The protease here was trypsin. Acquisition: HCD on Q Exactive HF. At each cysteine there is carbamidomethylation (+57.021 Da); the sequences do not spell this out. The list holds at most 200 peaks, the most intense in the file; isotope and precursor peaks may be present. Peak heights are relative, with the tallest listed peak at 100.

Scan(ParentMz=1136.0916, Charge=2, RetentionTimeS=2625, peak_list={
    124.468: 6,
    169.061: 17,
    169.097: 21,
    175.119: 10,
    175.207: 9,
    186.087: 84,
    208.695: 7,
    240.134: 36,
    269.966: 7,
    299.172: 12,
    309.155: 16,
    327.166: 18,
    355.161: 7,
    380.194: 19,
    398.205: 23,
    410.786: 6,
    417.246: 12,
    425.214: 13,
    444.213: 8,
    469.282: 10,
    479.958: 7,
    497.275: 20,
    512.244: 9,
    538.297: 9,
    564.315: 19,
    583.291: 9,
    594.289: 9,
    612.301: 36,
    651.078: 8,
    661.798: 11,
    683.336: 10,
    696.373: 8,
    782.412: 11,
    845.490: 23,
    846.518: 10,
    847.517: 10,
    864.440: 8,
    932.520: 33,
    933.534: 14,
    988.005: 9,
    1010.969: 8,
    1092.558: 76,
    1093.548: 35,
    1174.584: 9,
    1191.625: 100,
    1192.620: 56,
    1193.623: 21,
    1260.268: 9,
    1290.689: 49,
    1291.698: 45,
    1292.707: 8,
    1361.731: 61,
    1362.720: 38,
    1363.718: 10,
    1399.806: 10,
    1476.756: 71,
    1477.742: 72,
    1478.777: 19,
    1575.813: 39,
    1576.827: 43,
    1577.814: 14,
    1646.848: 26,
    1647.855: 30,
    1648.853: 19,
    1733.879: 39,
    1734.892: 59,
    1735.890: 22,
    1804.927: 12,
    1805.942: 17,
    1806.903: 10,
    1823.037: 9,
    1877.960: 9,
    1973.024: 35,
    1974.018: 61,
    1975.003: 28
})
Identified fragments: 169.061 -> b2-NH3, 169.097 -> internal PA, 175.119 -> y1, 186.087 -> b2, 240.134 -> internal PAA, 299.172 -> b3, 327.166 -> internal PAAS, 398.205 -> internal PAASA, 417.246 -> y3, 497.275 -> internal PAASAV, 538.297 -> b6, 564.315 -> y4, 696.373 -> b8, 845.490 -> y7, 932.520 -> y8, 1092.558 -> y9, 1174.584 -> y10-NH3, 1191.625 -> y10, 1192.620 -> y10 M+1, 1193.623 -> y10 M+2, 1290.689 -> y11, 1291.698 -> y11 M+1, 1292.707 -> y11 M+2, 1361.731 -> y12, 1476.756 -> y13, 1575.813 -> y14, 1576.827 -> y14 M+1, 1646.848 -> y15, 1647.855 -> y15 M+1, 1648.853 -> y15 M+2, 1733.879 -> y16, 1734.892 -> y16 M+1, 1735.890 -> y16 M+2, 1804.927 -> y17, 1805.942 -> y17 M+1, 1973.024 -> y19, 1974.018 -> y19 M+1
Candidate: GQIPAASAVDAVVCSPALFLER
Confidence in the match: confident
Competing matches: nothing close
Modified residues: only the fixed ones | Calculated mass: 2270.1729 Da | Mass error: -1.9 ppm | Order not shown by the fragments: G1-Q2, P4-A5, P16-L18, L20-E21